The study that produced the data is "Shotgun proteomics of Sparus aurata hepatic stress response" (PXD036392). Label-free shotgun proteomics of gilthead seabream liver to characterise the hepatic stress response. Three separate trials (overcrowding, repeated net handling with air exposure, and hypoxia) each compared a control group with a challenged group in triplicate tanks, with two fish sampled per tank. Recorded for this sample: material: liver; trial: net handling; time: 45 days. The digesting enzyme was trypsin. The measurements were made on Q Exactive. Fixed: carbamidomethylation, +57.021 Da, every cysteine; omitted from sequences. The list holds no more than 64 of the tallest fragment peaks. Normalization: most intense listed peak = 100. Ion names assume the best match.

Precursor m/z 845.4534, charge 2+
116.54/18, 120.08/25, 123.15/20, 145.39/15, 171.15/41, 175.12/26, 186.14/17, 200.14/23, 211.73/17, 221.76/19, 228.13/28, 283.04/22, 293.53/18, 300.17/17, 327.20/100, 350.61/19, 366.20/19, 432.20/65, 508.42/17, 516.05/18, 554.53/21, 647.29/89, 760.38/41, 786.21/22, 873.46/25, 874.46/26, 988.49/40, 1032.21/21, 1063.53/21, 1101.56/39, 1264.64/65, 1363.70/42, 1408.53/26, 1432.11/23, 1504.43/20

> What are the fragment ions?
171.15: a2
175.12: y1
200.14: VQ-CO internal
228.13: VQ internal
327.20: b3
432.20: y3
647.29: y5
760.38: y6
873.46: y7
874.46: y7 M+1
988.49: y8
1101.56: y9
1264.64: y10
1363.70: y11

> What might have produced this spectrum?
VVQVYLDLLSQPCR, 99%

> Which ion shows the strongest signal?
m/z 327.20 corresponds to b3, i.e. the first 3 residues (VVQ), charge 1+.

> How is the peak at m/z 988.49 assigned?
m/z 988.49: y8, the last 8 residues (DLLSQPCR), charge 1+.

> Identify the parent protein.
glutathione transferase (gstt2, A0A671U3S8), residues 49 to 62.

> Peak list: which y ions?
y1, y3, y5, y6, y7, y8, y9, y10 and y11.